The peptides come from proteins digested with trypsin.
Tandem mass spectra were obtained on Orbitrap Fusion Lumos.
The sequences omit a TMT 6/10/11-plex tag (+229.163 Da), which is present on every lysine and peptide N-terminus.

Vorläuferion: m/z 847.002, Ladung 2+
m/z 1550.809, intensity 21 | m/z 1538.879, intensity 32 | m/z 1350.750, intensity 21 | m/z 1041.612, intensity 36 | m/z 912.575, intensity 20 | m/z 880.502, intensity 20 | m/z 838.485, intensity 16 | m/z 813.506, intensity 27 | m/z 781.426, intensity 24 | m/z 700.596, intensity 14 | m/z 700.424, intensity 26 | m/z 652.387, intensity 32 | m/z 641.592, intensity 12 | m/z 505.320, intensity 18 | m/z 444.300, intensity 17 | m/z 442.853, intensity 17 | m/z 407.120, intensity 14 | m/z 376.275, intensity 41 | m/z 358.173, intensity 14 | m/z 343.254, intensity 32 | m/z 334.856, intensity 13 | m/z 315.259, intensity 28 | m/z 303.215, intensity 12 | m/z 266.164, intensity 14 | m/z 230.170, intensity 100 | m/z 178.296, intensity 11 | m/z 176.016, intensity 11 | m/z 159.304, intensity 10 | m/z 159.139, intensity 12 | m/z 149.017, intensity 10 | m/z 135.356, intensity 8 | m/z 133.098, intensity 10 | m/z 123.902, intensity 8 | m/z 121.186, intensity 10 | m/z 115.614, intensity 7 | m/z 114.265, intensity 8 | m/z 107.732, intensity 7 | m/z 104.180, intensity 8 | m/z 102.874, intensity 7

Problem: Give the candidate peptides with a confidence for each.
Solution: LTQQLVEFEK
Certainty: 99%

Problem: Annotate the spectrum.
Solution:
230.170 intact tag
315.259 a1
343.254 b1
358.173 int TQQ
376.275 y1
444.300 b2
505.320 y2
652.387 y3
700.424 b4
781.426 y4
813.506 b5
838.485 p-NH3(2+)
880.502 y5
912.575 b6
1041.612 b7
1350.750 y9

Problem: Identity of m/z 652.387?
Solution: You are looking at y3 at m/z 652.387, which corresponds to the last 3 residues (FEK), charge 1+.

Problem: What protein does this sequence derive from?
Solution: Dynamin-binding protein (DNMBP, E2RP94), residues 556 to 565 (not unique: other genes encoding it, 4).